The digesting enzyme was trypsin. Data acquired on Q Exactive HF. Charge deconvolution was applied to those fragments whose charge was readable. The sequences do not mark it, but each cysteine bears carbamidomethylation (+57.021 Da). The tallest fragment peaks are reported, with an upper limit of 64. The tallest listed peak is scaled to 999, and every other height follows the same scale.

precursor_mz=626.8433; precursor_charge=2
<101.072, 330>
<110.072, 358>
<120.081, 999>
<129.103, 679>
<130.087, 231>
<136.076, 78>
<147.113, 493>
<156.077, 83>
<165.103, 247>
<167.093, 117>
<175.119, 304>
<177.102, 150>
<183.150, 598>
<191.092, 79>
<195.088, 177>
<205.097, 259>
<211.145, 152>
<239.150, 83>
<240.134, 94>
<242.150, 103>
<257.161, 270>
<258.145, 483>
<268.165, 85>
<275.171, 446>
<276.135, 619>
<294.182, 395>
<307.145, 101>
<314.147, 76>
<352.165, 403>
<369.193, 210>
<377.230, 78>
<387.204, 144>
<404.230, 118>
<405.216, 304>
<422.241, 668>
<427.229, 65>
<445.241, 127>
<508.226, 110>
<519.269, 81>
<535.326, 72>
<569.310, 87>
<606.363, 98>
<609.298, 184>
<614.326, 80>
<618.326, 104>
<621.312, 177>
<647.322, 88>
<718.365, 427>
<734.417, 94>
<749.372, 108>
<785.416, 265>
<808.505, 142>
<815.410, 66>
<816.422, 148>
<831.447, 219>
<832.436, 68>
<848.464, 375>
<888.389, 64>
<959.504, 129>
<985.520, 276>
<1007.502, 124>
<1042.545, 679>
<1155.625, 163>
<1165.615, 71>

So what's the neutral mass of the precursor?
Take the m/z, subtract 1.00728, multiply what remains by 2, and you get 1251.672 Da.

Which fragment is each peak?
y(1) +K	147.113
y(2) +F	294.182
y(3) +Q	422.241
y(4) +I	535.326
y(5) +A	606.363
y(6) +Q	734.417
y(7) +N	848.464
y(8) +H	985.520
y(9) +G	1042.545
y(10) +I	1155.625
b(2) +PI	211.145
b(3) +G	268.165
b(5) +HN	519.269
b(6) +Q	647.322
b(7) +A	718.365
b(8) +I	831.447
b(9) +Q	959.504
y(1)-H2O	129.103
y(1)-NH3	130.087
y(3)-H2O	404.230
y(3)-NH3	405.216
a(2)	183.150
prec-NH3 2+	618.326
int GH-CO	167.093
int GH	195.088
int IQ	242.150
int QF	276.135
int NQA	314.147
int NQAI	427.229
immonium Q	101.072
immonium H	110.072
immonium F	120.081

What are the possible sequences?
PIGHNQAIQFK (near certain, 99%)

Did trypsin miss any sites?
The peptide contains none.

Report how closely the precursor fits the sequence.
A theoretical m/z of 626.8435 puts the error at -0.3 ppm.

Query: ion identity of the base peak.
Peak m/z 120.081 -> immonium F: the immonium ion of phenylalanine.

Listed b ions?
b2, b3, b5, b6, b7, b8 and b9.